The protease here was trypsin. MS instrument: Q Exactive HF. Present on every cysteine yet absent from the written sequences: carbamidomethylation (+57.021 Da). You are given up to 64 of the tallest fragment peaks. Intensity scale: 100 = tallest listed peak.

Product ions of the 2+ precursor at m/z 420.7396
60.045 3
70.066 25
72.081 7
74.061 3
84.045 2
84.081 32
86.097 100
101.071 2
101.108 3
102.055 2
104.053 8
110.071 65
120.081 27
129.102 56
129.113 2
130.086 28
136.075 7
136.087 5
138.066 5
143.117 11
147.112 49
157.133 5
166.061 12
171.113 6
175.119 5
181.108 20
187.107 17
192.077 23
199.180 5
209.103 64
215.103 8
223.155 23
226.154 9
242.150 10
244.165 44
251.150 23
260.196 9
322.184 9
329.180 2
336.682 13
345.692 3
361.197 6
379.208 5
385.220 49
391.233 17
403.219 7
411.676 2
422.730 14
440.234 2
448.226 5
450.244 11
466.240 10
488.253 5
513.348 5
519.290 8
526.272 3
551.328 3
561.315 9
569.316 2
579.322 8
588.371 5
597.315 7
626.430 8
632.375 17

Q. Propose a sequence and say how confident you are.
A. AHLQFPK, 0.99

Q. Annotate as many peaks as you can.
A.
ion	m/z
y1+	147.112
y2+	244.165
y3+	391.233
y4+	519.290
y5+	632.375
y6++	385.220
b2+	209.103
b3+	322.184
b4+	450.244
b5+	597.315
y1-H2O+	129.102
y1-NH3+	130.086
y2-H2O+	226.154
a2+	181.108
a5+	569.316
int. LQ	242.150
int. HLQF	526.272
immonium P	70.066
immonium Q-NH3	84.045
immonium K-NH3	84.081
immonium L/I	86.097
immonium Q	101.071
immonium K	101.108
immonium H	110.071
immonium F	120.081
Likely interfering peptide: HLQSLLK/2 at m/z 419.76, with b2+ 251.150, y2+ 260.196, b3+ 379.208, b4+ 466.240, b5+ 579.322, y5+ 588.371